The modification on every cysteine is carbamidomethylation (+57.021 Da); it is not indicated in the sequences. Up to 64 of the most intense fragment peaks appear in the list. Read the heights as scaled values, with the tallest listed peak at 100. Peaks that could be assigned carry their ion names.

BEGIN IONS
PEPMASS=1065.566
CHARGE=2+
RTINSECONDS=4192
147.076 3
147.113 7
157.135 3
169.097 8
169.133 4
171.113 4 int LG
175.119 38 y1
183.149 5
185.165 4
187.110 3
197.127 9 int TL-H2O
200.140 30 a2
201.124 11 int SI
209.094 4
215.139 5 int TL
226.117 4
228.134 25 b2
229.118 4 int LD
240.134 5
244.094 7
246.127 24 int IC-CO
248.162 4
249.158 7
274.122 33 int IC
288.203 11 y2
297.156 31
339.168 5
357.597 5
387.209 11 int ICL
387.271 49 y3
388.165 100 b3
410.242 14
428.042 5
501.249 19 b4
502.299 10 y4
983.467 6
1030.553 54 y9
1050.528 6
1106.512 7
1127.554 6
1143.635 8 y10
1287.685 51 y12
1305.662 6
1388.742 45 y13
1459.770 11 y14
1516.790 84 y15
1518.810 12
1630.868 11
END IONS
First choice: NICLLGATGSIGEQTLDVLR, 99%
Chemical formula: C90H156N26O31S; Monoisotopic mass: 2129.1151 Da; Bond coverage: 13 of 19; Order not fixed by the main ion series: N1-I2, G9-S10, G12-L16

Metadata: Proteomics-type runs of Bacillus samples. Recorded for this sample: organism: Bacillus sp. Proteolysis was carried out with trypsin.